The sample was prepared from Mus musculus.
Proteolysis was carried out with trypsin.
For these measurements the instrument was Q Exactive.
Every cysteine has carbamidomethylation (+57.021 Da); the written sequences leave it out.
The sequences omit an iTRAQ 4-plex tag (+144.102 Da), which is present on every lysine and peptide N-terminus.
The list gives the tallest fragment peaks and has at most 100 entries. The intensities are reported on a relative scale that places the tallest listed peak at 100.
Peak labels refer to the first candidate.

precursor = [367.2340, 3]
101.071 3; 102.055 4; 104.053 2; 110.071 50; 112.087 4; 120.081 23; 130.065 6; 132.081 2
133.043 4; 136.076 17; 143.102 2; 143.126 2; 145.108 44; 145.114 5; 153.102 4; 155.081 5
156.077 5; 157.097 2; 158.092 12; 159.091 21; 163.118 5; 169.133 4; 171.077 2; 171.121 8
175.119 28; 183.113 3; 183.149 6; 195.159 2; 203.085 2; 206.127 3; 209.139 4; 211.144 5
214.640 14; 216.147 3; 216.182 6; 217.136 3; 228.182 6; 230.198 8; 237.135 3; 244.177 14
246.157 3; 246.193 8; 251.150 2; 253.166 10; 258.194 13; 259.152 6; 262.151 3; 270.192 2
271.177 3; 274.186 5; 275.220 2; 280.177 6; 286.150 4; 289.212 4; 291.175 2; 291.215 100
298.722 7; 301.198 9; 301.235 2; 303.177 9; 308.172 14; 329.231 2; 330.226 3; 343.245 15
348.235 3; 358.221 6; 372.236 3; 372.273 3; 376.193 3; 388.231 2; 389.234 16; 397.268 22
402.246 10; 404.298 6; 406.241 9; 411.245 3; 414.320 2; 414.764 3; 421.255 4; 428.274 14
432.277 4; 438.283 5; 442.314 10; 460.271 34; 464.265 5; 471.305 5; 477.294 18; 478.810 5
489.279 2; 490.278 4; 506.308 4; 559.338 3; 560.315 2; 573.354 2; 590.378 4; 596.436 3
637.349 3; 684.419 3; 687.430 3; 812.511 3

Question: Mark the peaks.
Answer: y1 (291.22), y2 (428.27), y2²⁺ (214.64), b1 (258.19), b2 (389.23), b3 (460.27), b4 (573.35), y1-NH3 (274.19), y2-NH3 (411.25), y2-NH3²⁺ (206.13), a1 (230.20), a3 (432.28), int ALVH (421.26), imm(M) (104.05), imm(H) (110.07), whole tag (145.11)

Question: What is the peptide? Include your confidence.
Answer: LMALVHK (0.95)

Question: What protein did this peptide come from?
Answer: Xaa-Pro aminopeptidase 3 (Xpnpep3, B7ZMP1), residues 79 to 85.

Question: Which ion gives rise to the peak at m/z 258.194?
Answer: Ion: b1. m/z: 258.194. Corresponds to the first residue (L), charge 1+.

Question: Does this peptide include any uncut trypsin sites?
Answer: No missed cleavages.